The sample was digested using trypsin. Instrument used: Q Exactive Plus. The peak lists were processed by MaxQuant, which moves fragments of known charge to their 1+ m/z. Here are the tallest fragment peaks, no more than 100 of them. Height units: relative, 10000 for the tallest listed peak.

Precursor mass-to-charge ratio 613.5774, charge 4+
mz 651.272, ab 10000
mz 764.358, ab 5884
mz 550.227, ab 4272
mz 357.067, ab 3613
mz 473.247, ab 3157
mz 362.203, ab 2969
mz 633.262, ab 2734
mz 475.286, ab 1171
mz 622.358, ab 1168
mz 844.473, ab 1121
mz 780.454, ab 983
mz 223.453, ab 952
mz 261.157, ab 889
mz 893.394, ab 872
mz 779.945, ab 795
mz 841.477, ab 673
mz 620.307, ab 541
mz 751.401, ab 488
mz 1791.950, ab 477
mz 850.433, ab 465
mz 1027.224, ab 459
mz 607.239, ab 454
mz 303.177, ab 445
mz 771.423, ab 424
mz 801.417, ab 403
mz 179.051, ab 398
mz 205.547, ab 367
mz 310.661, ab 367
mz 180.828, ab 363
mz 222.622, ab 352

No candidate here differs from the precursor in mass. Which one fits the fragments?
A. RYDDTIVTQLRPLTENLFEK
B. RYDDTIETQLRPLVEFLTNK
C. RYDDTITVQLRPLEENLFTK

RYDDTIETQLRPLVEFLTNK, candidate B. Totals of matched b and y ions: 4 for A, 12 for B and 6 for C.

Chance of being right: 99%
Matched peaks: b(5) 651.272, b(6) 764.358, b(4) 550.227, y(3) 362.203, b(5)-H2O 633.262, y(4) 475.286, y(5) 622.358, y(14) 2+ 844.473, y(13) 2+ iso1 780.454, y(2) 261.157, b(7) 893.394, y(13) 2+ 779.945, y(6) 751.401, b(13) 2+ 801.417